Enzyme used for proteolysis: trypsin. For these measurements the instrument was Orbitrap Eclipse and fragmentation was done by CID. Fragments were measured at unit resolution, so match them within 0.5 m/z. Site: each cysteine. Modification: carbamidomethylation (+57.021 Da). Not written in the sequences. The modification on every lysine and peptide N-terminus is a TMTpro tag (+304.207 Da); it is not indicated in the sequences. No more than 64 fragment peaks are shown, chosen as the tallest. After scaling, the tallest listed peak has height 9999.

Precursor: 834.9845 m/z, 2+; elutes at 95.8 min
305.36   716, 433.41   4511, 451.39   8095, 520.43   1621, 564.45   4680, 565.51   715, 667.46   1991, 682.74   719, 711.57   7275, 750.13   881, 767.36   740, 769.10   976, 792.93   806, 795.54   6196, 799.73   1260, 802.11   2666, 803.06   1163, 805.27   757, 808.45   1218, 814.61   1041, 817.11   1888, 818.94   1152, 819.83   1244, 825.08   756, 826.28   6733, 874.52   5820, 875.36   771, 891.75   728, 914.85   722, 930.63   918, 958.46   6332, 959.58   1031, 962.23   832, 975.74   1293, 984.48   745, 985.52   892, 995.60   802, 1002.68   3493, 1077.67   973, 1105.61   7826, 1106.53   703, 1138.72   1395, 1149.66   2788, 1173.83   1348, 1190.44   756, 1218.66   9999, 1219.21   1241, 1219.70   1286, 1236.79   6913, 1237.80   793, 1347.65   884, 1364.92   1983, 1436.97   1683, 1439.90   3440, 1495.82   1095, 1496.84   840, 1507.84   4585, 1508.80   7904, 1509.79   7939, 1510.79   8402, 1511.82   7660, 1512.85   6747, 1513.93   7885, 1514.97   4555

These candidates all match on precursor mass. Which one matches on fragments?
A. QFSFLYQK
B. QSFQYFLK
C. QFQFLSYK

Answer: B, QSFQYFLK.

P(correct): 99%
Ions assigned:
433.41 b1 or y1-H2O
451.39 y1
520.43 b2
564.45 y2
565.51 y2 isotope
667.46 b3
711.57 y3
795.54 b4
826.28 precursor-H2O^2
874.52 y4
875.36 y4 isotope
958.46 b5
959.58 b5 isotope
1002.68 y5
1077.67 a6
1105.61 b6
1106.53 b6 isotope
1149.66 y6
1218.66 b7
1236.79 y7
1237.80 y7 isotope